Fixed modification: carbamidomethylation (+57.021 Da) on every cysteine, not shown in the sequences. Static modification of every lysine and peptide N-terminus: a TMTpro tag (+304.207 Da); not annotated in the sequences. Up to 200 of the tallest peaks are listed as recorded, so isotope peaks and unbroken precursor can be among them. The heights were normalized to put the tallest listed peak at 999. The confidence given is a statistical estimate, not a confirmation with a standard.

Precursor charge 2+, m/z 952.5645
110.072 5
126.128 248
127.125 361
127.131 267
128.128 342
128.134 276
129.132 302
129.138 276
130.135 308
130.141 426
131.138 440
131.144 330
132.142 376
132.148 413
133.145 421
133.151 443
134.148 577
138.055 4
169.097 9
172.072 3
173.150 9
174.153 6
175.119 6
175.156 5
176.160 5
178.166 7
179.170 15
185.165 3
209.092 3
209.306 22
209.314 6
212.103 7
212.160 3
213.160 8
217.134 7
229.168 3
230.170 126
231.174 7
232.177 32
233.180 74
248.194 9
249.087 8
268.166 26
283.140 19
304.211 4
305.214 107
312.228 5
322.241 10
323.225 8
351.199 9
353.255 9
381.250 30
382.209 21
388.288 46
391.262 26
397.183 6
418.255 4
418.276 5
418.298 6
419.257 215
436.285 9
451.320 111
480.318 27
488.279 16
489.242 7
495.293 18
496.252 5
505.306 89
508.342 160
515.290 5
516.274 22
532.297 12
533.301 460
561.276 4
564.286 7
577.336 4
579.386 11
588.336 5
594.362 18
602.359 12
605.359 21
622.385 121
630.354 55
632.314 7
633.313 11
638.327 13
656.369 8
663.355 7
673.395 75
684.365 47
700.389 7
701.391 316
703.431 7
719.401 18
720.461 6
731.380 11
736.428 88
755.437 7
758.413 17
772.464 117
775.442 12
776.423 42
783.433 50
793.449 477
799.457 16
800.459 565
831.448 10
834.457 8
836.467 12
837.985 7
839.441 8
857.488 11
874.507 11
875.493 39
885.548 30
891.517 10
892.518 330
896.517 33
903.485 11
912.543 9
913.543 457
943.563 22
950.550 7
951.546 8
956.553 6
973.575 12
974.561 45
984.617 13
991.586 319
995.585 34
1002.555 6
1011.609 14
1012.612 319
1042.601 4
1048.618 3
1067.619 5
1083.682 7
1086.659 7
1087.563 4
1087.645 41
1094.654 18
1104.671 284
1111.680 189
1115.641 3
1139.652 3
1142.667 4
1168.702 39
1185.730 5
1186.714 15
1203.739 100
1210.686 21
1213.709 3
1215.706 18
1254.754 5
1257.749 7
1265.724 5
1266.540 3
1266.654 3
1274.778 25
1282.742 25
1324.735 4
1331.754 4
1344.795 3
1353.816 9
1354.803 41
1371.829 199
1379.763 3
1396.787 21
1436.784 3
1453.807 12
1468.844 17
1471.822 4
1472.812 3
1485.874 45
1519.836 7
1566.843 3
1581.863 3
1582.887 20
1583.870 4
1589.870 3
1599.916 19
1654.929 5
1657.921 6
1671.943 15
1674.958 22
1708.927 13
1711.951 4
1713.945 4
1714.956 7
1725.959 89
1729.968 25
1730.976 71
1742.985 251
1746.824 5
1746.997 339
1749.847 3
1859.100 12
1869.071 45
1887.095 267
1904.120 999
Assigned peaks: 1904.120: p | 134.148: tag reporter | 800.459: b5 | 793.449: y5 | 533.301: b2 | 913.543: b6 | 133.151: tag reporter | 131.138: tag reporter | 130.141: tag reporter | 133.145: tag reporter | 132.148: tag reporter | 132.142: tag reporter | 127.125: tag reporter | 128.128: tag reporter | 892.518: y6 | 131.144: tag reporter | 991.586: y7 | 1012.612: b7 | 701.391: b4 | 130.135: tag reporter | 129.132: tag reporter | 1104.671: y8 | 128.134: tag reporter | 129.138: tag reporter | 127.131: tag reporter | 126.128: tag reporter | 419.257: b1 | 1371.829: y11 | 1111.680: b8 | 508.342: y2 | 622.385: y3 | 772.464: a5 | 451.320: y1 | 305.214: tag ion | 1203.739: y9 | 505.306: a2 | 736.428: y4 | 673.395: a4 | 630.354: b3 | 783.433: b5-NH3 | 684.365: b4-NH3 | 1485.874: y12 | 974.561: y7-NH3 | 776.423: y5-NH3 | 1354.803: y11-NH3 | 1087.645: y8-NH3 | 1168.702: b9 | 875.493: y6-NH3 | 995.585: b7-NH3 | 896.517: b6-NH3 | 885.548: a6 | 381.250: int PAVI | 480.318: int PAVIV | 268.166: int PAV | 391.262: a1 | 1274.778: y10 | 1282.742: b10 | 943.563: p-H2O^2 | 516.274: b2-NH3 | 382.209: int NPAV | 1396.787: b11 | 605.359: y3-NH3 | 283.140: int NPA | 1094.654: b8-NH3 | 719.401: y4-NH3 | 1468.844: y12-NH3 | 1186.714: y9-NH3 | 984.617: a7 | 1453.807: b12 | 602.359: a3 | 579.386: int PAVIVV | 169.097: int PA | 213.160: int VI | 1083.682: a8 | 212.103: int NP | 1257.749: y10-NH3 | 312.228: int VIV | 1254.754: a10 | 1265.724: b10-NH3 | 515.290: b2-H2O | 172.072: int GN | 1379.763: b11-NH3 | 1436.784: b12-NH3 | 185.165: int VI-CO
Assignment: NNPAVIVVGNNGK
Assignment confidence: very strong
Mods: only the fixed ones | Mass error: +0.4 ppm | Cleavages seen: 12 of 12 | Taxon: Python bivittatus | Stretches of unproven order: none

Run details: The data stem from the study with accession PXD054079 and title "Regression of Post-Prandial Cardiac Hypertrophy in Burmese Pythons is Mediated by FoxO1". Species of origin: Python bivittatus. The peptides result from digestion with trypsin. For these measurements the instrument was Q Exactive HF-X. Fragments with a clear isotope pattern were recalculated as singly charged ions.